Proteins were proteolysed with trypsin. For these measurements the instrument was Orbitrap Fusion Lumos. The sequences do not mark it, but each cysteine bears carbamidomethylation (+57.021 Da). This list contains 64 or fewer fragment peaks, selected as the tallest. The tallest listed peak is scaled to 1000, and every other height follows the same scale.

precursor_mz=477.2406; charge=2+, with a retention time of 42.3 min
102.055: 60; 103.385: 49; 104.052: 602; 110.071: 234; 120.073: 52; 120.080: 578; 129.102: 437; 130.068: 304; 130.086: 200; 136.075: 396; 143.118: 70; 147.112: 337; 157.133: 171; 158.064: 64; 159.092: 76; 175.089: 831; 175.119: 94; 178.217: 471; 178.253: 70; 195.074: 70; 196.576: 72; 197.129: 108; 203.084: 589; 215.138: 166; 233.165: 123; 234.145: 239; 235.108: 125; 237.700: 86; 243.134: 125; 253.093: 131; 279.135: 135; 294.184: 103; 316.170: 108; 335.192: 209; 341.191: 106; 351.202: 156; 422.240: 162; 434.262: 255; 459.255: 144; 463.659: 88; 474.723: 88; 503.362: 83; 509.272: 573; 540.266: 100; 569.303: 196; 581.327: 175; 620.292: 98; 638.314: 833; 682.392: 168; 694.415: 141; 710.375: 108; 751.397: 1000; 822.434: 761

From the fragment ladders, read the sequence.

The precursor m/z of 477.2406 at charge 2+ translates to a neutral mass of 952.467 Da.

y ladder as read from the C-terminus, with water plus a proton (19.018) as the base:
y1 147.112: +128.094 = K
y2 294.184: +147.072 = F
y3 351.202: +57.018 = G
y4 422.240: +71.038 = A
y5 509.272: +87.032 = S
y6 638.314: +129.042 = E
y7 751.397: +113.083 = L/I
y8 822.434: +71.037 = A
The gap from the last y ion to the whole peptide (MH+) is 131.04, which corresponds to M

b ladder (N-terminus first), start = proton (1.007):
b2 203.084: +202.077 = perhaps A + M, or D + S, or T + T (order unknown)
b3 316.170: +113.086 = L/I

The match is MAIESAGFK (calculated mass 952.469 Da). The mass differences alone cannot distinguish L from I.

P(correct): 0.99
Fragment annotation:
* 102.055 = E immonium
* 104.052 = M immonium
* 120.080 = F immonium
* 129.102 = y1-H2O
* 130.086 = y1-NH3
* 147.112 = y1
* 175.089 = a2
* 203.084 = b2
* 215.138 = internal-IE-CO
* 243.134 = internal-IE
* 294.184 = y2
* 316.170 = b3
* 351.202 = y3
* 422.240 = y4
* 509.272 = y5
* 638.314 = y6
* 751.397 = y7
* 822.434 = y8